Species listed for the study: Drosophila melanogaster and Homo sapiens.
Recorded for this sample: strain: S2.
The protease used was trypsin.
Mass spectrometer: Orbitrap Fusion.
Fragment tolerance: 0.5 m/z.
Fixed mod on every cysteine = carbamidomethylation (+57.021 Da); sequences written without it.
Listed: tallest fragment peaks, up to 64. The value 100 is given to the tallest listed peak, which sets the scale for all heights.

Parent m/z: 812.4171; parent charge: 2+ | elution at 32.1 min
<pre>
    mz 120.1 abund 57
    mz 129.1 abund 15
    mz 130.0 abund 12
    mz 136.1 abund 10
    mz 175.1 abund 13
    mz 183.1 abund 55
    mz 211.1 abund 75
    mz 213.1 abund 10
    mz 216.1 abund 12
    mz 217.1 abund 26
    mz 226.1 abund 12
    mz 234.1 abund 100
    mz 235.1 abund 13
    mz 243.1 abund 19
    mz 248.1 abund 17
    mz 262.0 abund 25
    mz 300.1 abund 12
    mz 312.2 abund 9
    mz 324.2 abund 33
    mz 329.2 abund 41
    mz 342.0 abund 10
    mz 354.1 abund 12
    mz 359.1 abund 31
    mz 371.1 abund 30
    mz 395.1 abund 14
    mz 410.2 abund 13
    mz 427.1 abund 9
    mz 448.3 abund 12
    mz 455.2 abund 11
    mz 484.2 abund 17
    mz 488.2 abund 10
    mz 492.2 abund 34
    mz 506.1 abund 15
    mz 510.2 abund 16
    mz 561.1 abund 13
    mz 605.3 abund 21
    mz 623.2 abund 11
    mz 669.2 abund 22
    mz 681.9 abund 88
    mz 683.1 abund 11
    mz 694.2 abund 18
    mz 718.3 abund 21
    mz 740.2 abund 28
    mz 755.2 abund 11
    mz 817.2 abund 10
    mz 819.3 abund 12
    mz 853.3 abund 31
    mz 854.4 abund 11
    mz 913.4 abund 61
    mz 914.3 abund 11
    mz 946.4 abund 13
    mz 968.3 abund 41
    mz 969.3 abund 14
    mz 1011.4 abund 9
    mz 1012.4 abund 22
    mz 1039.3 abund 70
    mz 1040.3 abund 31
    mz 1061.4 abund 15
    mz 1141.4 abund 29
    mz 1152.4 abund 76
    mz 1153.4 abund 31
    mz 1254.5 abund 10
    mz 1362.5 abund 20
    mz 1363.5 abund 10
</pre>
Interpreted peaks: y2+ at 248.1; y4+ at 506.1; y5+ at 669.2; y6+ at 740.2; y7+ at 853.3; y7++ at 427.1; y8+ at 968.3; y9+ at 1039.3; y10+ at 1152.4; y12+ at 1362.5; y12++ at 681.9; y13++ at 755.2; b2+ at 262.0; b3+ at 359.1; y1-H2O+ at 129.1; y4-H2O+ at 488.2; b3-NH3+ at 342.0; b4-NH3+ at 455.2; a2+ at 234.1; immonium F at 120.1; immonium Y at 136.1; y7+ iso1 at 854.4; y8+ iso1 at 969.3; y9+ iso1 at 1040.3; y10+ iso1 at 1153.4; y12+ iso1 at 1363.5
Best hit: NFPLLADLAYEETK, 99%
Mass error: +0.3 ppm
Intensity explained: 51%
Bond coverage: 11 of 13
Residues whose order the peaks leave open: T13-K14